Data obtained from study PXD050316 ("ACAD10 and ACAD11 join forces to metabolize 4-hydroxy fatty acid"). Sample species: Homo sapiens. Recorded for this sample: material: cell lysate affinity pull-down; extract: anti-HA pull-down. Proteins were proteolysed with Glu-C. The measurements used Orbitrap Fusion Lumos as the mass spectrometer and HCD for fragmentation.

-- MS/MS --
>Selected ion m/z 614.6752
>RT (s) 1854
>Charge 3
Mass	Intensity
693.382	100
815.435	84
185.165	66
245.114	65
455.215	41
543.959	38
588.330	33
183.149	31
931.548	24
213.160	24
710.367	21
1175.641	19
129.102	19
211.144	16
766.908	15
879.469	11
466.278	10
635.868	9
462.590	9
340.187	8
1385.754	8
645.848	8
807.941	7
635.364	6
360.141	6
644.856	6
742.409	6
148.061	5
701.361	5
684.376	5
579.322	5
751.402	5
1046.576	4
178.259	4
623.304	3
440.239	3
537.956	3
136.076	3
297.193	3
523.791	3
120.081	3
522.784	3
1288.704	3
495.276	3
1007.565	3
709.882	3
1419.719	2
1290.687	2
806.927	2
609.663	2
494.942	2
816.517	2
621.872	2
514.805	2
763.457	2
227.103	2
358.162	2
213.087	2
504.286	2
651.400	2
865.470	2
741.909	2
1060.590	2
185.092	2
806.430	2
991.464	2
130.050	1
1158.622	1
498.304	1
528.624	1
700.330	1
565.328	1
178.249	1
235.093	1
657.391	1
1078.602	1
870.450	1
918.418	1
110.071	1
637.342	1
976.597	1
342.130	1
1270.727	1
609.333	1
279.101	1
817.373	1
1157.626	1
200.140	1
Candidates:
1. IVPIEDPAKHRILDPE 0.99
Modifications: none | Formula: C83H136N22O25 | Backbone bonds with an ion: 12 of 15 | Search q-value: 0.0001 | Order not fixed by the main ion series: I1-V2, R11-L13
What each peak is: 815.435 y14(2+); 185.165 a2; 245.114 y2; 455.215 y4-H2O; 543.959 y14(3+); 588.330 y10(2+); 183.149 internal-PI-CO; 213.160 b2; 710.367 y12(2+); 211.144 internal-PI; 766.908 y13(2+); 879.469 y7; 340.187 internal-PIE; 645.848 y11(2+); 360.141 y3; 742.409 y6; 148.061 y1; 701.361 y12-H2O(2+); 579.322 y10-H2O(2+); 623.304 internal-PIEDPA; 440.239 y7(2+); 297.193 internal-PAK; 495.276 y8-H2O(2+); 1007.565 y8; 1419.719 y12; 1290.687 y11; 806.927 y14-NH3(2+); 227.103 y2-H2O; 358.162 internal-IED; 213.087 internal-DP; 504.286 y8(2+); 1060.590 y9-H2O; 185.092 internal-DP-CO; 806.430 y14-H2O(2+); 130.050 y1-H2O; 1158.622 y10-NH3; 498.304 internal-RILD; 1078.602 y9; 110.071 immonium H; 342.130 y3-H2O; 200.140 internal-AK